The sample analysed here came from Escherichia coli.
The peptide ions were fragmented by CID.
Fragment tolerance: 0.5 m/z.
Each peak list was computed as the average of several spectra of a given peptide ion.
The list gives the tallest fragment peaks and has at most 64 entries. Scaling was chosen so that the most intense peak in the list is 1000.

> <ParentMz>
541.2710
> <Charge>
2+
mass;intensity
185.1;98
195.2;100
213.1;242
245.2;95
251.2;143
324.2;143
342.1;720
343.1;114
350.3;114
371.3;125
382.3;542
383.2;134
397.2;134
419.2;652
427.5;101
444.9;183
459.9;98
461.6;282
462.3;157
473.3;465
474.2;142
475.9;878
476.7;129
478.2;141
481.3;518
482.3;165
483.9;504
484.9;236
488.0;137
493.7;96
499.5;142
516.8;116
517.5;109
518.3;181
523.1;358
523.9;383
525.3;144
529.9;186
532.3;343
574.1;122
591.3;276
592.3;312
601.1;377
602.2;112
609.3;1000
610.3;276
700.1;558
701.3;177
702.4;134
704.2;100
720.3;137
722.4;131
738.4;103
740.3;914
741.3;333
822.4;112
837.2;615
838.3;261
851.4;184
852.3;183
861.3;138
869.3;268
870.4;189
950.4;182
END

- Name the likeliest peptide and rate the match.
  DPEMQVHIL
Estimated confidence: 0.99

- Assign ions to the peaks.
  a2: 185.1
b2: 213.1
y2: 245.2
b3-H2O: 324.2
b3: 342.1
y3: 382.3
y3 isotope: 383.2
b7²⁺: 419.2
b4: 473.3
b4 isotope: 474.2
b8²⁺: 475.9
y4: 481.3
y4 isotope: 482.3
y8²⁺: 483.9
precursor-H2O²⁺: 532.3
b5: 601.1
b5 isotope: 602.2
y5: 609.3
y5 isotope: 610.3
b6: 700.1
y6: 740.3
y6 isotope: 741.3
b7: 837.2
b7 isotope: 838.3
y7-H2O: 851.4
y7: 869.3
y7 isotope: 870.4
b8: 950.4

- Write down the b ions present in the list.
  b2, b3, b4, b5, b6, b7 and b8.

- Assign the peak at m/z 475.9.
  m/z 475.9, ion b8²⁺, the first 8 residues (DPEMQVHI), charge 2+.

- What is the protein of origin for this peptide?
  Fructose-1,6-bisphosphatase 1 class 2 (glpX, P0A9C9), residues 328 to 336.